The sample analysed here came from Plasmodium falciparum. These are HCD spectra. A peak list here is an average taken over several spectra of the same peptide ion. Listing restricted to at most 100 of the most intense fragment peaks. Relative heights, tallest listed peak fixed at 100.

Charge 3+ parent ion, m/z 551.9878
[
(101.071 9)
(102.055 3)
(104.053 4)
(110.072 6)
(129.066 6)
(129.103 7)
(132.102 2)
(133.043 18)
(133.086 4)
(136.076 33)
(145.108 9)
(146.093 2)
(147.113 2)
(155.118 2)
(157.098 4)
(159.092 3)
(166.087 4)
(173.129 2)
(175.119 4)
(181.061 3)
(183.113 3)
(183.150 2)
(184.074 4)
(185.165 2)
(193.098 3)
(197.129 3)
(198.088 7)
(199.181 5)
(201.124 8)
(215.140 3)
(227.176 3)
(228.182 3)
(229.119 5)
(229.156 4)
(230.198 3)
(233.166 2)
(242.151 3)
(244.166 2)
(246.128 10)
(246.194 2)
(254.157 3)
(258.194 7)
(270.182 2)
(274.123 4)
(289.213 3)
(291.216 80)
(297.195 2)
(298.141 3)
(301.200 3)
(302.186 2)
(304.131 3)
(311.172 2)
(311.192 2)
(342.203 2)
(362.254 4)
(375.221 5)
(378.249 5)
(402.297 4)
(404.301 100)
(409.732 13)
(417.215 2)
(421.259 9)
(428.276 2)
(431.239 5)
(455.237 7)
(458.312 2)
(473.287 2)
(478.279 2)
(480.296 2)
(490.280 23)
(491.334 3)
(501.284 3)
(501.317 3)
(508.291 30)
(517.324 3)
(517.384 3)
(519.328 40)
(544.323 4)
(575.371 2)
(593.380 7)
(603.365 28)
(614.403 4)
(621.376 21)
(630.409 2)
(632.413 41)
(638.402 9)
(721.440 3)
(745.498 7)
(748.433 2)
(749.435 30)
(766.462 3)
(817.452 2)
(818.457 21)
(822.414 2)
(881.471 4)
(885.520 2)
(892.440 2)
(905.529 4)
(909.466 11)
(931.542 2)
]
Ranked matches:
1) [+144.1021]-LYSLQC[+57.0215]ILDIK[+144.1021], 99%
Formula: C70[13C]6H128N16[15N]2O20S | Explained intensity: 71% | Bonds covered: 10 of 10 | Order taken from the database: none
Peak assignments: Imm-Q at 101.07 | Imm-C(cam) at 133.04 | Imm-Y at 136.08 | tag ion at 145.11 | internal-SL-CO at 173.13 | internal-SL-H2O at 183.11 | internal-IL-CO at 199.18 | internal-SL at 201.12 | internal-IL at 227.18 | internal-LD at 229.12 | a1 at 230.20 | internal-LQ at 242.15 | internal-C[+57.0215]I-CO at 246.13 | b1 at 258.19 | internal-C[+57.0215]I at 274.12 | y1 at 291.22 | internal-ILD at 342.20 | y2 at 404.30 | b2 at 421.26 | a3 at 480.30 | b3-H2O at 490.28 | y3-H2O at 501.32 | b3 at 508.29 | y3 at 519.33 | a4 at 593.38 | b4-H2O at 603.37 | y4-H2O at 614.40 | b4 at 621.38 | y4 at 632.41 | a5 at 721.44 | y5 at 745.50 | b5 at 749.44 | a6 at 881.47 | b6-NH3 at 892.44 | y6 at 905.53 | b6 at 909.47